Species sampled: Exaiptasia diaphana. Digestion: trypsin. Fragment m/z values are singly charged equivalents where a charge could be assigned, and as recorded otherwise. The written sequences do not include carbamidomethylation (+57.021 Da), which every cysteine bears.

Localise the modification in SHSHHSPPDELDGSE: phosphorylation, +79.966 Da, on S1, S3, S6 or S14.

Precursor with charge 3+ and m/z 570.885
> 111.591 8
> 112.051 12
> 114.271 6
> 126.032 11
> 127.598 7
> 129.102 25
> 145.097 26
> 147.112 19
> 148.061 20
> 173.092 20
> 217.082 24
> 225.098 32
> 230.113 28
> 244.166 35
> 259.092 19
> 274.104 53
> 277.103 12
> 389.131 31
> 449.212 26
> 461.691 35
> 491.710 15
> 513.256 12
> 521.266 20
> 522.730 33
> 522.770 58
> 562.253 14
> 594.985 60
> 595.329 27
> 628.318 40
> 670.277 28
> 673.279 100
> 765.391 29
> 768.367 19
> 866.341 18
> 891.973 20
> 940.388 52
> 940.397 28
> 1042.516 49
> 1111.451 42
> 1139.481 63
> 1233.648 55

For b9(2+) at 491.710, b6 at 673.279 and b10 at 1111.451, S14 gives a match and placement on S6 gives none. S14 accounts for b9(2+) at 491.710, b6 at 673.279 and b10 at 1111.451, which S3 cannot do. The observation of b2 at 225.098, b6 at 673.279 and b10 at 1111.451 is consistent with S14 and inconsistent with S1. Answer: S14 (SHSHHSPPDELDGS[+79.9663]E).

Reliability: 99%
What each peak is: y1 (148.061); y2-98 (217.082); b2 (225.098); y3-98 (274.104); y4-98 (389.131); b9(2+) (491.710); b6 (673.279); y9-98 (940.388); b10 (1111.451)